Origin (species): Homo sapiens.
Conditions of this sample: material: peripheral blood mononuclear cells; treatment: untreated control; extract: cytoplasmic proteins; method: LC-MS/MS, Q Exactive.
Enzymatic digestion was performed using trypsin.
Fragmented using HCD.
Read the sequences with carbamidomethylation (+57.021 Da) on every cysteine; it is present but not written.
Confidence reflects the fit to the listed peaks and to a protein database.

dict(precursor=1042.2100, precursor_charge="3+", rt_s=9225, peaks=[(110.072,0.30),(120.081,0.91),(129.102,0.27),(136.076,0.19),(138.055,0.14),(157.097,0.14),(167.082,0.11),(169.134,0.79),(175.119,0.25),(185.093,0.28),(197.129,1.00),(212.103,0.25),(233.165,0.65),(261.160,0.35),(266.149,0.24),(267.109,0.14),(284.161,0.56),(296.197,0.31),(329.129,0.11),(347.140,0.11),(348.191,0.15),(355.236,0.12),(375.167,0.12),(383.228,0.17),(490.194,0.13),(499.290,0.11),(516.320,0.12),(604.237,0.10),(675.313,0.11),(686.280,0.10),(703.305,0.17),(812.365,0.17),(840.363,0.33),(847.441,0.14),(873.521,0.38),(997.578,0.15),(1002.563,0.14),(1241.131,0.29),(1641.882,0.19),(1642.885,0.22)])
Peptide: FLSPVVPNYDNVHPNYHKEPFLQQLK with an M+1 precursor
How sure: very likely
Modified residues: none
Protein: Eukaryotic translation initiation factor 3 subunit L (EIF3L, Q9Y262)
Location: 420-445
Species: Homo sapiens
Order not shown by the fragments: F1-L2, P4-V6, P7-H13, P14-K18, P20-L22, Q23-K26
Peak identities:
110.072	H immonium
120.081	F immonium
129.102	y1-H2O
136.076	Y immonium
233.165	a2
261.160	b2
266.149	internal-SPV-H2O
284.161	internal-SPV
296.197	internal-PVV
348.191	b3
375.167	internal-PNY
383.228	internal-SPVV
490.194	internal-PNYD
499.290	y4-NH3
516.320	y4
604.237	internal-PNYDN
703.305	internal-PNYDNV
873.521	y7
1002.563	y8
1241.131	y20++
1641.882	y13
1642.885	y13 isotope